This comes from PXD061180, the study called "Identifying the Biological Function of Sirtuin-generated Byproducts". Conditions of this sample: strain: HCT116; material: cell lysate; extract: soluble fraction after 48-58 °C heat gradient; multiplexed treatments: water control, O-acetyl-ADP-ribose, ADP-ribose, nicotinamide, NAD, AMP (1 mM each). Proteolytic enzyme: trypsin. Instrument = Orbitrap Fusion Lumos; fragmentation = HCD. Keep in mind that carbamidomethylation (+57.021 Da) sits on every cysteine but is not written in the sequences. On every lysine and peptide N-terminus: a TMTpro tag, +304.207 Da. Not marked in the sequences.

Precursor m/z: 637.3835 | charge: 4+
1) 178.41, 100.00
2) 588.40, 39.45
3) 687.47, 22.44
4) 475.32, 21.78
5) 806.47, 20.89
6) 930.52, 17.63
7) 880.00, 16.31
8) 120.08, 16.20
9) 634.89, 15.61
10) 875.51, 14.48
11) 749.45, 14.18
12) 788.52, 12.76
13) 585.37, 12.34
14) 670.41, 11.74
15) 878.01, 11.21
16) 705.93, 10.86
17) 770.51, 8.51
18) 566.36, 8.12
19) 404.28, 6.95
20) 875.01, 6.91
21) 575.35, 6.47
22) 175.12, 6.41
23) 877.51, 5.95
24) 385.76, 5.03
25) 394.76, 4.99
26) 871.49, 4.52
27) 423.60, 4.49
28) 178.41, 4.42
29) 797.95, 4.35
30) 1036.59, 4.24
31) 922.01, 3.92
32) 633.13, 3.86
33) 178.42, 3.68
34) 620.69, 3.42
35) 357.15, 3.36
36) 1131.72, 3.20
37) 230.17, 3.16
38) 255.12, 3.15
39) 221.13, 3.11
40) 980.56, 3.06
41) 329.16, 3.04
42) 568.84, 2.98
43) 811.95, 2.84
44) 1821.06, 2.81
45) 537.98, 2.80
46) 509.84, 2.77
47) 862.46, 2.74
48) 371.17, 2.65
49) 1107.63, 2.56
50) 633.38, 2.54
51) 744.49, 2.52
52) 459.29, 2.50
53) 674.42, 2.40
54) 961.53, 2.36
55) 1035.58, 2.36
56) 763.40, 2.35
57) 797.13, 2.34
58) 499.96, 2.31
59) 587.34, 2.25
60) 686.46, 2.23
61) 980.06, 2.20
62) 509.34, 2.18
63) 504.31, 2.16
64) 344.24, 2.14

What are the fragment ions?
175.12 (y1 +R); 585.37 (y5); 509.34 (y6^2+ +K); 1131.72 (y7 +N); 566.36 (y7^2+); 634.89 (y8^2+ +H); 423.60 (y8^3+); 670.41 (y9^2+ +A); 705.93 (y10^2+ +A); 749.45 (y11^2+ +S); 499.96 (y11^3+); 806.47 (y12^2+ +N); 537.98 (y12^3+); 880.00 (y13^2+ +F); 930.52 (y14^2+ +T); 620.69 (y14^3+); 980.06 (y15^2+ +V); 404.28 (b1 +V); 475.32 (b2 +A); 588.40 (b3 +L); 687.47 (b4 +V); 788.52 (b5 +T); 797.95 (y12-17^2+); 871.49 (y13-17^2+); 922.01 (y14-17^2+); 770.51 (b5-18); 633.13 (parent-17^4+); 120.08 (imm F); 509.84 (y6^2+ M+1); 633.38 (parent-17^4+ M+1); 980.56 (y15^2+ M+1)

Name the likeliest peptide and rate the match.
{"VALVTFNSAAHNKPSLIR": "99%"}

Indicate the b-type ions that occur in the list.
b1, b2, b3, b4 and b5.